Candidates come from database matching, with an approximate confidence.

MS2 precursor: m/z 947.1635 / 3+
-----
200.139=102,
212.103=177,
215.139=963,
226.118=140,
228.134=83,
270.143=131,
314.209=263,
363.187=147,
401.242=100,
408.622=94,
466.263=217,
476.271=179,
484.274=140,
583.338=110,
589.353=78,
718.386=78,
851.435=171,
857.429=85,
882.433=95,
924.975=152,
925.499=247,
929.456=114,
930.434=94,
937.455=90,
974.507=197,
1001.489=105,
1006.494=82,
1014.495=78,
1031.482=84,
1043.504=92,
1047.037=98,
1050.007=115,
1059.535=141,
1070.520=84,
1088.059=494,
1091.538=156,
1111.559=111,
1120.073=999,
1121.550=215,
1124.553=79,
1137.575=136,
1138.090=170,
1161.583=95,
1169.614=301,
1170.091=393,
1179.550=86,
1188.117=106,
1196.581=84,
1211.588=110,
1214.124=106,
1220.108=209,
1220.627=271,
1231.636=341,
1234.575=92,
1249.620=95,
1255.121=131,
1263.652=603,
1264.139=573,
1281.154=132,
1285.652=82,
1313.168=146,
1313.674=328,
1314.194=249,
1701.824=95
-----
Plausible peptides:
- TLVSTVGSM(ox)VFSEGEAQRLIEILSEK (0.90)
Monoisotopic mass: 2838.4685 Da
Error: +0.1 ppm
Matched intensity: 53%
Bond coverage: 12 of 25
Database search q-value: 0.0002
Stretches of unproven order: T1-L2, S8-M9, F11-I20, S24-K26
Matched peaks:
- 215.139: b2
- 314.209: b3
- 363.187: y3
- 401.242: b4
- 476.271: y4
- 484.274: b5-H2O
- 583.338: b6-H2O
- 589.353: y5
- 718.386: y6
- 924.975: y16²⁺
- 974.507: y17²⁺
- 1088.059: y20-CH4SO²⁺
- 1091.538: y19²⁺
- 1111.559: y20-NH3²⁺
- 1120.073: y20²⁺
- 1169.614: y21²⁺
- 1188.117: y22-CH4SO²⁺
- 1211.588: y22-NH3²⁺
- 1220.108: y22²⁺
- 1231.636: y23-CH4SO²⁺
- 1255.121: y23-NH3²⁺
- 1263.652: y23²⁺
- 1313.168: y24²⁺
- 1313.674: y24²⁺ 13C

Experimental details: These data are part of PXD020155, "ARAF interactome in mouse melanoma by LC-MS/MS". Derived from Mus musculus. Recorded for this sample: strain: NRAS-mutated mouse melanoma cells; material: cultured melanoma cells; medium: HAM F-12 with 10% fetal bovine serum; extract: anti-ARAF immunoprecipitation, on-bead tryptic digest. Proteins were digested with trypsin. MS2 spectra: HCD, acquired on Q Exactive HF-X.